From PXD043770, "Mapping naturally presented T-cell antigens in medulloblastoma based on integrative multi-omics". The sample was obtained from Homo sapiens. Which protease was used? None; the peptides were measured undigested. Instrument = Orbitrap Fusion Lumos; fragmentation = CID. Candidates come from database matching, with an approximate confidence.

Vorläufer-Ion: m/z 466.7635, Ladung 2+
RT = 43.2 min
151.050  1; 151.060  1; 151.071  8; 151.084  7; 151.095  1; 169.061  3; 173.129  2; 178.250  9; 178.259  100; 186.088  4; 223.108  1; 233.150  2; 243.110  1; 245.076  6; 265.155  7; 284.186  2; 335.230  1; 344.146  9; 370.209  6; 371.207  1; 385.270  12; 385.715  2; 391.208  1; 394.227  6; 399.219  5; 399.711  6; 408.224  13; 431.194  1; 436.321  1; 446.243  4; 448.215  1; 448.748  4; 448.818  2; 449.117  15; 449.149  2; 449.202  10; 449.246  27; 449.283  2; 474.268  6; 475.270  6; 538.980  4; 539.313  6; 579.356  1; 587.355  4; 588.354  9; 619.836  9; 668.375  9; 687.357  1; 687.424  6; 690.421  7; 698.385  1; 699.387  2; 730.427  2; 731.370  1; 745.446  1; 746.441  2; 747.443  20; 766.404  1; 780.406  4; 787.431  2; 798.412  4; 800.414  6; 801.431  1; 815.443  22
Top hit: GQGPSKLFV, 98%
PTMs: none
Molecular formula: C43H69N11O12
Precursor error: -0.3 ppm
Explained intensity: 25%
Bonds covered: 4 of 8
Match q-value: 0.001
From protein: Plexin-A3 (PLXNA3, P51805)
Position in protein: 159-167
Taxon: Homo sapiens
Precursor neutral mass: 931.512 Da
Stretches of unproven order: G1-Q2, P4-L7
Peak labels: {"b2-NH3": 169.061, "b2": 186.088, "b3": 243.110, "y2": 265.155, "int(GPSK)": 370.209, "b8-H2O^2": 399.219, "b8-NH3^2": 399.711, "b8^2": 408.224, "b7": 668.375, "y6": 690.421, "y7": 747.443, "b8-NH3": 798.412, "b8": 815.443}